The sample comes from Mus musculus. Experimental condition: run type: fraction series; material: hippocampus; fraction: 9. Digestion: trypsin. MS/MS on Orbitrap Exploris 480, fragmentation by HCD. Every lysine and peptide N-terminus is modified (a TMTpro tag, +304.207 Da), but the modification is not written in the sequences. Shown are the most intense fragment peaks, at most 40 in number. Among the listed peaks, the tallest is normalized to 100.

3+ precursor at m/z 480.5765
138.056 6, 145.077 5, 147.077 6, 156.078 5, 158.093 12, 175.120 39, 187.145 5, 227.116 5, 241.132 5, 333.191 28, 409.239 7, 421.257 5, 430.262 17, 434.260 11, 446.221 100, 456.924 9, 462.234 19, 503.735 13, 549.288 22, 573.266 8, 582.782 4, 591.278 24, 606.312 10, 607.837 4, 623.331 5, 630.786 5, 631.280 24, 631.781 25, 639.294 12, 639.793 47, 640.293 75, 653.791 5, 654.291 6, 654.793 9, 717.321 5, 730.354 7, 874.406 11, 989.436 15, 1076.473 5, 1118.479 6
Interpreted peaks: 446.22 (y8++); 175.12 (y1); 333.19 (y3); 591.28 (y5); 549.29 (b2); 462.23 (y4); 989.44 (y9-NH3); 503.74 (y9++); 158.09 (y1-NH3); 434.26 (b1); 874.41 (y8-NH3); 606.31 (b3); 573.27 (y5-H2O); 730.35 (y6-NH3); 582.78 (b8++)
Rank 1: EDGSREEGTR
Estimated probability: 99%
Also possible: none close
Modifications: only the fixed ones; Chemical formula: C50[13C]7H95N17[15N]2O24; Theoretical neutral mass: 1438.6973 Da; Error: +7.2 ppm; Bonds covered: 8 of 9; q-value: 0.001; Protein: IQ motif and SEC7 domain-containing protein 2 (Iqsec2, Q5DU25); Taxon: Mus musculus; Measured neutral mass: 1438.708 Da